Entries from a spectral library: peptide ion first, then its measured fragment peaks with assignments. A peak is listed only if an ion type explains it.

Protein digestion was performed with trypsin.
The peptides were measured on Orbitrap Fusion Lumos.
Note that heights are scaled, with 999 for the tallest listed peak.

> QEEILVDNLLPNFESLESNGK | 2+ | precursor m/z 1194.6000
102.054/44 imm. E
129.102/34 y1-H2O
147.112/33 y1
204.133/54 y2
212.102/92 int. PN
215.138/28 int. EI-CO
227.175/43 int. IL
228.134/22 int. NL
230.076/37 int. DN
230.113/35 a2
240.098/62 b2-H2O
241.082/120 b2-NH3
243.133/72 int. EI
258.111/153 b2
259.091/42 int. EE
318.177/65 y3
341.218/25 int. NLL
343.159/90 int. DNL
354.167/32 int. EEI-H2O
356.217/38 int. EIL
359.171/87 int. PNF
369.140/154 b3-H2O
370.123/170 b3-NH3
372.175/69 int. EEI
387.150/429 b3
405.207/203 y4
482.225/138 b4-H2O
483.209/291 b4-NH3
488.213/184 int. PNFE
500.235/230 b4
516.244/57 y5-H2O
534.250/191 y5
575.245/98 int. PNFES
585.321/48 a5
595.308/77 b5-H2O
596.294/191 b5-NH3
613.315/106 b5
647.336/123 y6
688.327/54 int. PNFESL
694.379/40 b6-H2O
695.363/32 b6-NH3
716.350/26 y7-H2O
734.366/226 y7
809.395/38 b7-H2O
863.405/55 y8
924.437/60 b8-NH3
993.458/43 y9-NH3
1010.476/114 y9
1036.530/37 b9-H2O
1037.518/141 b9-NH3
1150.606/26 b10-NH3
1203.561/63 y11-H2O
1204.549/187 y11-NH3
1221.572/999 y11
1317.641/28 y12-NH3
1334.661/126 y12
1676.823/27 y15
ID confidence: almost certain

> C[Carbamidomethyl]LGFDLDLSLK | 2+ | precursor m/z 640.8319
120.080/73 imm. F
129.102/48 y1-H2O
130.086/28 y1-NH3
133.043/118 a1
147.113/84 y1
246.127/999 a2
260.197/46 y2
274.121/133 b2
320.125/72 int. GFD
331.142/147 b3
344.143/60 int. DLD
347.229/141 y3
460.313/136 y4
575.339/71 y5
688.425/95 y6
803.458/155 y7
950.512/91 y8
1007.541/685 y9
1120.633/43 y10
ID confidence: almost certain

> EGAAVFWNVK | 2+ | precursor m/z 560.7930
102.055/50 a1
115.087/69 int. AA-CO
120.081/98 imm. F
129.102/37 y1-H2O
130.086/31 y1-NH3
143.081/62 int. AA
143.118/66 int. AV-CO
147.113/90 y1
159.076/29 a2
159.091/38 imm. W
169.061/128 b2-H2O
171.112/29 int. AV
186.123/30 int. NV-CO
187.071/153 b2
200.103/39 int. GAA
214.119/20 int. NV
219.148/30 int. VF-CO
228.170/11 y2-H2O
240.097/101 b3-H2O
242.150/17 int. AAV
246.181/86 y2
247.144/18 int. VF
258.108/266 b3
306.159/29 int. FW-CO
311.134/402 b4-H2O
318.180/19 int. AVF
329.145/76 b4
334.154/144 int. FW
343.197/67 y3-NH3
360.223/227 y3
396.724/14 y6(2+)
400.199/35 int. WNV
410.202/68 b5-H2O
428.213/16 b5
433.221/15 int. VFW
448.197/239 int. FWN
529.274/40 y4-NH3
546.302/306 y4
557.276/13 b6-H2O
676.348/30 y5-NH3
693.371/999 y5
792.439/413 y6
863.477/251 y7
934.511/59 y8
991.529/49 y9
ID confidence: almost certain

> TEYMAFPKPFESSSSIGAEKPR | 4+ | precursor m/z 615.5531
102.055/25 imm. E
104.052/19 imm. M
120.080/79 imm. F
136.076/195 imm. Y
175.090/19 int. MA-CO
175.119/26 y1
191.118/53 int. AF-CO
203.084/38 int. MA
203.102/505 a2
213.087/20 b2-H2O
217.133/54 int. FP-CO
219.112/179 int. AF
226.154/265 int. PK
231.097/455 b2
245.128/47 int. FP
265.117/28 int. EY-CO
267.116/232 int. YM-CO
272.171/77 y2
293.113/22 int. EY
295.111/150 int. YM
300.677/21 y5(2+)
350.152/25 int. MAF
366.148/134 int. YMA
373.224/30 int. FPK
374.170/37 int. PFE
376.149/14 b3-H2O
394.160/131 b3
400.266/97 y3
461.203/24 int. PFES
513.218/19 int. YMAF
516.278/18 y10(2+)
529.310/105 y4
540.614/14 y15(3+)
578.226/14 b5-H2O
599.321/39 int. PKPFE
600.345/131 y5
640.340/24 y6-NH3
645.664/30 y18(3+)
657.366/999 y6
686.350/27 int. PKPFES
770.451/225 y7
850.439/19 y16-NH3(2+)
857.483/199 y8
944.513/159 y9
1031.546/78 y10
1033.526/41 y19(2+)
1094.515/17 b20(2+)
1118.574/152 y11
1247.621/57 y12
1473.731/53 y14-H2O
1491.742/952 y14
1619.833/118 y15
1716.888/544 y16
1863.960/198 y17
1934.997/174 y18
2066.039/79 y19
2212.057/24 y20-NH3
2229.085/91 y20
ID confidence: almost certain

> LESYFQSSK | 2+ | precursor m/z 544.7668
101.071/19 imm. Q
102.055/61 imm. E
120.080/82 imm. F
129.102/61 y1-H2O
130.086/19 y1-NH3
136.075/86 imm. Y
147.113/54 y1
199.071/22 int. ES-H2O
215.139/672 a2
216.098/62 int. QS
217.081/21 int. ES
223.107/59 int. SY-CO
225.124/13 y4(2+)
234.144/49 y2
243.133/315 b2
251.102/63 int. SY
276.134/90 int. FQ
303.165/12 y3-H2O
311.138/18 int. YF
312.155/33 b3-H2O
321.176/213 y3
330.164/47 b3
345.156/16 int. FQS-H2O
363.165/14 int. FQS
398.172/34 int. SYF
431.224/56 y4-H2O
432.207/89 y4-NH3
439.196/15 int. YFQ
449.235/118 y4
526.229/34 int. SYFQ
578.295/11 y5-H2O
596.304/309 y5
759.373/164 y6
846.398/999 y7
957.432/116 y8-H2O
975.439/325 y8
ID confidence: almost certain